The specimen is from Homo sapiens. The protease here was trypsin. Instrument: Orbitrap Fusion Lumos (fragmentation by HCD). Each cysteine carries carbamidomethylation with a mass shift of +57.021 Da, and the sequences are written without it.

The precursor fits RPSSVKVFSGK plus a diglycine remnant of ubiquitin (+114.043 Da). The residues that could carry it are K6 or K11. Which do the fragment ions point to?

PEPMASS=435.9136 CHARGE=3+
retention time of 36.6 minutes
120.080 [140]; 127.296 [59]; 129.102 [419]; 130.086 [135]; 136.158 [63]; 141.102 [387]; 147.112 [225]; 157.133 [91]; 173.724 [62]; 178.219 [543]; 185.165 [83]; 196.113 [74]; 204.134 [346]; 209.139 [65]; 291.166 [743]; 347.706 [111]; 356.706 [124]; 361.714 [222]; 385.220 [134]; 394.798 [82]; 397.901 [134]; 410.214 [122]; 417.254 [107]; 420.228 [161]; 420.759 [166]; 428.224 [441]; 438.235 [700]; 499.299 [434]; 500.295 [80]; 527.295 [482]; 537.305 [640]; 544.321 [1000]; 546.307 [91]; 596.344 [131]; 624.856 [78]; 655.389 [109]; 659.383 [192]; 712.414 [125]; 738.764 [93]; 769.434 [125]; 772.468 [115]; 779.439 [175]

The evidence from y3 at 291.166, y4 at 438.235 and y5 at 537.305 fits K6 and not K11. Answer: K6 (RPSSVK(gg)VFSGK).

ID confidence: 99%
Assignments: imm(F) 120.080, y1-H2O 129.102, y1-NH3 130.086, y1 147.112, y2 204.134, y3 291.166, b6²⁺ 385.220, b4-H2O 410.214, y4-H2O 420.228, b4 428.224, y4 438.235, a5 499.299, b5 527.295, y5 537.305, b6 769.434, y6 779.439